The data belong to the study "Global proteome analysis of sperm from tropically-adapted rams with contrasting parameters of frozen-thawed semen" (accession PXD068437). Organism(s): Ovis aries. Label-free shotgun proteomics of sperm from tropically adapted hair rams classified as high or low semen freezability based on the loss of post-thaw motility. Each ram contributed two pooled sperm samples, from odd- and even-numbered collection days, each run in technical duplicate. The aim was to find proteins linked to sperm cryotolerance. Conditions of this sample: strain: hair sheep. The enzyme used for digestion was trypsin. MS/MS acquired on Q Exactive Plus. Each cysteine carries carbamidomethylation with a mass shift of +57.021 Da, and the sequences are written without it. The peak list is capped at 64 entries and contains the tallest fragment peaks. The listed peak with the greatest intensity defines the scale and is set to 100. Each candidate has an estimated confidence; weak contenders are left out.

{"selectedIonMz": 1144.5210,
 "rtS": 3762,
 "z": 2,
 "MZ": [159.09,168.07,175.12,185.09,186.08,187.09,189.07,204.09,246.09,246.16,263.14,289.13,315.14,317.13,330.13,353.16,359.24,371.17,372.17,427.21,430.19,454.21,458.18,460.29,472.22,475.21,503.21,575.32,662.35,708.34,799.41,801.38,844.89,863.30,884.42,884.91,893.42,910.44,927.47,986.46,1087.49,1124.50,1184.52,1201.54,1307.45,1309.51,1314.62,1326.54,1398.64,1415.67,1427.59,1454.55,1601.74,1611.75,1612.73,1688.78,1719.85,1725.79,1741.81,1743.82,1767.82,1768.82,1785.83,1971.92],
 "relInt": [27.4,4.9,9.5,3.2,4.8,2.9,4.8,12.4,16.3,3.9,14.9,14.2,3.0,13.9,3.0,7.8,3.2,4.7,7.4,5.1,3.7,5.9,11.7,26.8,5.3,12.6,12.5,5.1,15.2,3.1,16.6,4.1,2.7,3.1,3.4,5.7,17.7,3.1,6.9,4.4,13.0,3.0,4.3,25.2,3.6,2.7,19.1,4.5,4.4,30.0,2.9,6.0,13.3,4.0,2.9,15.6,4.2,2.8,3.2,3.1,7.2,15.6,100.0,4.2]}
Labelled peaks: 175.12 y1 +R; 246.16 y2 +A; 359.24 y3 +L; 460.29 y4 +T; 575.32 y5 +D; 662.35 y6 +S; 799.41 y7 +H; 927.47 y8 +Q; 1314.62 y11 +LNC; 1415.67 y12 +T; 708.34 y12++; 1601.74 y13 +W; 801.38 y13++; 1688.78 y14 +S; 844.89 y14++; 1785.83 y15 +P; 893.42 y15++; 1971.92 y16 +W; 986.46 y16++; 189.07 b2 +GM; 246.09 b3 +G; 317.13 b4 +A; 503.21 b5 +W; 1087.49 b10; 1201.54 b11 +N; 910.44 y8-NH3; 1398.64 y12-NH3; 1767.82 y15-H2O; 1768.82 y15-NH3; 884.42 y15-H2O++; 884.91 y15-NH3++; 1184.52 b11-NH3; 289.13 a4; 475.21 a5; 185.09 PS internal; 315.14 GAW internal; 353.16 WPS-H2O internal; 371.17 WPS internal; 472.22 PSWT internal; 159.09 W immonium
Peptide: GMGAWPSWTLNCQHSDTLAR (0.99)
PTMs: only the fixed ones; Formula: C98H146N30O30S2; Calculated mass: 2287.0263 Da; Mass error: +0.5 ppm; Matched intensity: 81%; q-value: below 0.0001; Protein match: Lysozyme like 4 (LYZL4, A0AC11DPL9); Species: Ovis aries; Neutral mass: 2287.027 Da; Order taken from the database: G1-M2